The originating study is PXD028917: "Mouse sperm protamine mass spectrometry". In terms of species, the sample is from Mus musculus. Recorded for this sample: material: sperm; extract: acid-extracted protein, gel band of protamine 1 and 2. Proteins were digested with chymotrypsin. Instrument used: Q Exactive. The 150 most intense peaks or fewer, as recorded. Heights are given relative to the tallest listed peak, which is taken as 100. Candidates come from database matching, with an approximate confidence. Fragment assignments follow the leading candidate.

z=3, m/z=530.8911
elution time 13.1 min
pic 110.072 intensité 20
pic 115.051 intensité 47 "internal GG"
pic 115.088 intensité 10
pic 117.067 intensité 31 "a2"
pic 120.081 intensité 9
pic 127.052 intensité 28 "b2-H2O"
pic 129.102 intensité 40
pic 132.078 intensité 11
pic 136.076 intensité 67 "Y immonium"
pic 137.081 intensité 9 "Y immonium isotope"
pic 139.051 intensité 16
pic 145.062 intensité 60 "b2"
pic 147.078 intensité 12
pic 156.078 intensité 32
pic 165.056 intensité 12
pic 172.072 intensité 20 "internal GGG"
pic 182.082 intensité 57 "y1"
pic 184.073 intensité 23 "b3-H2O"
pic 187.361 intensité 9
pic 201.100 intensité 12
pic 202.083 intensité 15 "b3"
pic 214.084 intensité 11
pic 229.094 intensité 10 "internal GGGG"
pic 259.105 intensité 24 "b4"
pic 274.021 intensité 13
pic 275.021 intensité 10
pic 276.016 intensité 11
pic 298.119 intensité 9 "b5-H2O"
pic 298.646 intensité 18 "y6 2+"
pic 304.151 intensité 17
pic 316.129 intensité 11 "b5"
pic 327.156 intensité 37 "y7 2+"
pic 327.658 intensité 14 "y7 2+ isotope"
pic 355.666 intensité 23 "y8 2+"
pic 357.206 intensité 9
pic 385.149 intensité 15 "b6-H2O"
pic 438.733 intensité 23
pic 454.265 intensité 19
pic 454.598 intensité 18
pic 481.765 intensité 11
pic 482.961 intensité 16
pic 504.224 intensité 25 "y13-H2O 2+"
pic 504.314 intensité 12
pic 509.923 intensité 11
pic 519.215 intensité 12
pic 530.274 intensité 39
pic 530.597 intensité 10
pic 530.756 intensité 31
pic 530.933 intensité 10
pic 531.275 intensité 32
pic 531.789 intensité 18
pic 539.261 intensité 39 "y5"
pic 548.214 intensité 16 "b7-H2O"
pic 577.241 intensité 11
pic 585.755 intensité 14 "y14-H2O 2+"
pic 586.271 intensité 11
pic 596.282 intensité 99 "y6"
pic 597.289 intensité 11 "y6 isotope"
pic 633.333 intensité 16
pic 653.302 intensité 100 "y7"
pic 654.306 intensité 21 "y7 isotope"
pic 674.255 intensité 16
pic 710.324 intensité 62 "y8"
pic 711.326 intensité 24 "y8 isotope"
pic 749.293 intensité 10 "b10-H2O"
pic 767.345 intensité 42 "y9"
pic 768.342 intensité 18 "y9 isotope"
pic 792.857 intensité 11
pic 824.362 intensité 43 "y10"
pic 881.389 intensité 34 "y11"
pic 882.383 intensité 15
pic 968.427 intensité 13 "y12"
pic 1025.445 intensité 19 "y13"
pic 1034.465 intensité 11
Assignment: GSGGGSYGSGGGGGGGRGSY
ID confidence: secure
Modified residues: none; Molecular formula: C62H91N23O27; Backbone bonds with an ion: 14 of 19; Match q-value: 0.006; Organism: Homo sapiens; Neutral mass: 1589.651 Da; Stretches of unproven order: G1-S2, S6-Y7, G16-S19